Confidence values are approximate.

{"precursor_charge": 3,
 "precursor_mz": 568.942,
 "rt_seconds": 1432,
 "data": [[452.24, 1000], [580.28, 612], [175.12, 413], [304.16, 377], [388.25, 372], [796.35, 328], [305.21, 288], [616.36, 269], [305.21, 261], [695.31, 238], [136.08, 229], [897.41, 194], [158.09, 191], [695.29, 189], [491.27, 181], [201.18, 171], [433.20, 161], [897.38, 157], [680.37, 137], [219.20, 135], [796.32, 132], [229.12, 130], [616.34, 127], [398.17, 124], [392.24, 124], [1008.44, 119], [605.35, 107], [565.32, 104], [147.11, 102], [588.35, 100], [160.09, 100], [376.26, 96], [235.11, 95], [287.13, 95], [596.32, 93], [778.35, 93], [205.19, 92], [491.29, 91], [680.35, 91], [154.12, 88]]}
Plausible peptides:
1. (+304.21)-M(+15.99)LDQTTDFEER 0.90
PTMs: an iTRAQ 8-plex tag on the N-terminus and oxidation on M1
Chemical formula: C64[13C]7H113N18[15N]O27S
Bonds covered: 10 of 10
From protein: Calponin-homology (CH) domain-containing protein (SMTN, A0ABI7ZSC8)
Taxon: Felis catus
Residues the ladder does not order: none
Identified fragments: {"y1-NH3": 158.09, "y1": 175.12, "LD internal": 229.12, "y2-NH3": 287.13, "y2": 304.16, "cleaved tag": 305.21, "y3": 433.20, "b1": 452.24, "b2": 565.32, "y4": 580.28, "b3-CH4SO": 616.36, "b3": 680.37, "y5": 695.29, "y6-H2O": 778.35, "y6": 796.35, "y7": 897.41, "y8-NH3": 1008.44}

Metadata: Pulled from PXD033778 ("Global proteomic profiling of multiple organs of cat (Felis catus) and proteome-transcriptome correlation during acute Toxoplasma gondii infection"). The origin of the sample is Felis catus. Experimental condition: time: 7 days post-infection. Protein digestion was performed with trypsin. Measurements were performed with TripleTOF 5600 as the instrument.